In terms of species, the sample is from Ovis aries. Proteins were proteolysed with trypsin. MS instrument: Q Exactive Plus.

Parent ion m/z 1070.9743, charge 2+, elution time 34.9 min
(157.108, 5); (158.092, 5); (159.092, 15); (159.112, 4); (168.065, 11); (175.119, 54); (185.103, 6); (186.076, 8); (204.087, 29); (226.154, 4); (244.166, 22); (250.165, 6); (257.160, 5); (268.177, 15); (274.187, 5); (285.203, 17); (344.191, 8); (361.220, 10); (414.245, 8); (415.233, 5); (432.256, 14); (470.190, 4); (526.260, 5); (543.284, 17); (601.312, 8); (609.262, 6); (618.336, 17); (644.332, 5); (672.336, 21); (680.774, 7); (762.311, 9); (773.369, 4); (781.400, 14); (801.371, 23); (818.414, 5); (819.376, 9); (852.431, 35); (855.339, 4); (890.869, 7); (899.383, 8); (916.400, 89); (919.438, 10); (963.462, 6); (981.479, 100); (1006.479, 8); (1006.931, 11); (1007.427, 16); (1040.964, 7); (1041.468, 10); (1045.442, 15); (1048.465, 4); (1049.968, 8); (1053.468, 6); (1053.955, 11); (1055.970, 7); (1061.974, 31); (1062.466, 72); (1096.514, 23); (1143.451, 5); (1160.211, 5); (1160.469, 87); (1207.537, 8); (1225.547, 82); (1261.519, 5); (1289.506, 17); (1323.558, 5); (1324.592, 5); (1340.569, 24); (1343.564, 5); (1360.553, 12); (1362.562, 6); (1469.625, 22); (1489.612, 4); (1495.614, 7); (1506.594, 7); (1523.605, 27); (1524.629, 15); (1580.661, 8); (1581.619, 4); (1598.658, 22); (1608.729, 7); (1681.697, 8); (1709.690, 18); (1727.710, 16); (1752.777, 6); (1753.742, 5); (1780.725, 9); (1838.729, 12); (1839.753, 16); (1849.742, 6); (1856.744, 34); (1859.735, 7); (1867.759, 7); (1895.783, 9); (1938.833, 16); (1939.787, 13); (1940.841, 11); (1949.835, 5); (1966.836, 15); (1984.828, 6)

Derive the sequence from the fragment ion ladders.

For precursor m/z 1070.9743 and charge 2+: neutral mass 2139.934 Da.

y series, C-terminal end first, starting from the mass of water plus a proton (19.018):
y1 175.119: +156.101 = R
y2 274.187: +99.068 = V
y3 361.220: +87.033 = S
y4 432.256: +71.036 = A
y5 618.336: +186.080 = W
y6 781.400: +163.064 = Y
y7 852.431: +71.031 = A
y8 981.479: +129.048 = E
y9 1096.514: +115.035 = D
y10 1225.547: +129.033 = E
y11 1340.569: +115.022 = D
y12 1469.625: +129.056 = E
y13 1598.658: +129.033 = E
y14 1727.710: +129.052 = E
y15 1856.744: +129.034 = E
Gap from the last y ion to MH+: 284.20 = tentatively K + R, order unknown

For the b series, read from the N-terminus and start from a proton (1.007):
b2 285.203: +284.196 = tentatively K + R, order unknown
b3 414.245: +129.042 = E
b4 543.284: +129.039 = E
b5 672.336: +129.052 = E
b6 801.371: +129.035 = E
b7 916.400: +115.029 = D
b8 1045.442: +129.042 = E
b9 1160.469: +115.027 = D
b10 1289.506: +129.037 = E
b11 1360.553: +71.047 = A
b12 1523.605: +163.052 = Y
b13 1709.690: +186.085 = W
b14 1780.725: +71.035 = A
b15 1867.759: +87.034 = S
b16 1966.836: +99.077 = V
From the end of the b ladder to the whole peptide (MH+, less water): 156.09 = R

What the steps support is <284.196>EEEEDEDEAYWASVR; they leave the rest open.

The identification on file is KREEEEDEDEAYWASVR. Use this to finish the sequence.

KR weighs 284.196, for the gap of 284.196.
Peptide mass: 2139.935 Da (calculated).

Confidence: 99%
Annotation: y8 981.479; b7 916.400; b9 1160.469; y10 1225.547; prec-NH3++ 1062.466; y1 175.119; y7 852.431; y15 1856.744; prec-H2O++ 1061.974; b12 1523.605; y11 1340.569; y9 1096.514; b6 801.371; y12 1469.625; y13 1598.658; b5 672.336; b13 1709.690; y5 618.336; b10 1289.506; b4 543.284; b2 285.203; a16 1938.833; y14 1727.710; y16++ M+1 1007.427; b2-NH3 268.177; b8 1045.442; b16 1966.836; immonium W 159.092; y6 781.400; y4 432.256; y15-H2O 1838.729; b11 1360.553; y16++ 1006.931; y3 361.220; b14 1780.725; b12++ 762.311; y13-H2O 1580.661; y5-NH3 601.312; a13 1681.697; y3-NH3 344.191; b3 414.245; y10-H2O 1207.537; b7-NH3 899.383; b14++ 890.869; b11++ 680.774; a12 1495.614; b12-NH3 1506.594; b15 1867.759; b15-H2O 1849.742; y8-H2O 963.462; y2 274.187; a10 1261.519; b9-NH3 1143.451; y1-H2O 157.108; y11-NH3 1323.558; y1-NH3 158.092; a5 644.332; y2-NH3 257.160; y4-NH3 415.233; b4-NH3 526.260; y13-NH3 1581.619